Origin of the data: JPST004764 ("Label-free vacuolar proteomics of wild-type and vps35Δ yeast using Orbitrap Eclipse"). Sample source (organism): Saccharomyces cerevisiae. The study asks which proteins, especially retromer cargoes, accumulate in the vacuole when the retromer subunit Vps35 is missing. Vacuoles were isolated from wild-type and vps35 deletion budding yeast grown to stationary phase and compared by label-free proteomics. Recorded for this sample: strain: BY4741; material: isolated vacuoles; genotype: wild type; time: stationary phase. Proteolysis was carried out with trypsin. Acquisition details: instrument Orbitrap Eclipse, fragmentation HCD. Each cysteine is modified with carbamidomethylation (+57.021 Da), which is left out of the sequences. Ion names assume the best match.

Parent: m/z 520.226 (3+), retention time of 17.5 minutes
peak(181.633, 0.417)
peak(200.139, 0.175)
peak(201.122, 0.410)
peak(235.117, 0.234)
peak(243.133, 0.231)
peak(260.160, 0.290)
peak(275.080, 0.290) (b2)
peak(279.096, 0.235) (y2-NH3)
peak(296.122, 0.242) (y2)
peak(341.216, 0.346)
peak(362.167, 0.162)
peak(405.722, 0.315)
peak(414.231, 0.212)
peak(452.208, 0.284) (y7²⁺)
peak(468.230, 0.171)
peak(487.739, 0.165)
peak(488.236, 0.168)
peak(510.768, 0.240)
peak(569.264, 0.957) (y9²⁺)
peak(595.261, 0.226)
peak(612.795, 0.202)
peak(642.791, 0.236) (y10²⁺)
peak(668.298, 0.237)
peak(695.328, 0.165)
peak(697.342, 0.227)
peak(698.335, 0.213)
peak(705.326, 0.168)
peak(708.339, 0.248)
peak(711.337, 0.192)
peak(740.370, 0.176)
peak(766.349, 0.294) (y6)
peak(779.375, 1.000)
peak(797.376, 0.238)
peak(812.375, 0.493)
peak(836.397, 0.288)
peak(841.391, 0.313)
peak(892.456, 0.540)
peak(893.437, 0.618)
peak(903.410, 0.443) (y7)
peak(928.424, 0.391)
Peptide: NCFPHHGYIHNY
Conf.: 85%
Lower-ranked matches: anything else (prob. 15%)
PTMs: only the fixed ones
Elemental formula: C71H91N21O18S
Monoisotopic mass: 1557.6572 Da
Cleavages seen: 5 of 11
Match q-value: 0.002
Protein match: Inorganic pyrophosphatase (IPP1, P00817)
Protein's organism: Saccharomyces cerevisiae
Measured neutral mass: 1557.656 Da
Specificity: one end was not made by the enzyme
Order not fixed by the main ion series: N1-C2, P4-H5, G7-H10, N11-Y12